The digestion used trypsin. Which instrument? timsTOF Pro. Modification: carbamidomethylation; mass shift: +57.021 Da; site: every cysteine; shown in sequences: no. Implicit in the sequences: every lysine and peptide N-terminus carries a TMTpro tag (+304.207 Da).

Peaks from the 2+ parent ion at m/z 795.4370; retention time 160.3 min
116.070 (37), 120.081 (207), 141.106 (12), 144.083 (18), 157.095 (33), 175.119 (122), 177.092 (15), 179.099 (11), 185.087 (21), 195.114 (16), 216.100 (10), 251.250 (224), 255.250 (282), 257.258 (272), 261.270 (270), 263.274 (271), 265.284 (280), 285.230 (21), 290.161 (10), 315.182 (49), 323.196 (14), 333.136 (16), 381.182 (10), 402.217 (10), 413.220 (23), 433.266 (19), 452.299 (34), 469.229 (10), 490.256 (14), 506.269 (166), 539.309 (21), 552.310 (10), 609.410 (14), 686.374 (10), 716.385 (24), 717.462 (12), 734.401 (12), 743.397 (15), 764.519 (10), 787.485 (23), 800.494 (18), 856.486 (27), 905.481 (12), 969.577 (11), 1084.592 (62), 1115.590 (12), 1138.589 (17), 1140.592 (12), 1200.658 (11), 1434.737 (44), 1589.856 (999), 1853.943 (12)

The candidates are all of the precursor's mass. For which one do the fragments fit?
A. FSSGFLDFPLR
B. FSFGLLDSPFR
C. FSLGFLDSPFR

FSFGLLDSPFR, candidate B. How many b and y ions match? 3 for A, 9 for B and 7 for C.

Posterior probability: 99%
Assignments: 120.081 imm(F) | 175.119 y1 | 402.217 y3-NH3 | 506.269 y4 | 539.309 b2 | 686.374 b3 | 716.385 y6-H2O | 743.397 b4 | 856.486 b5 | 969.577 b6 | 1084.592 b7 | 1138.589 y10 | 1589.856 p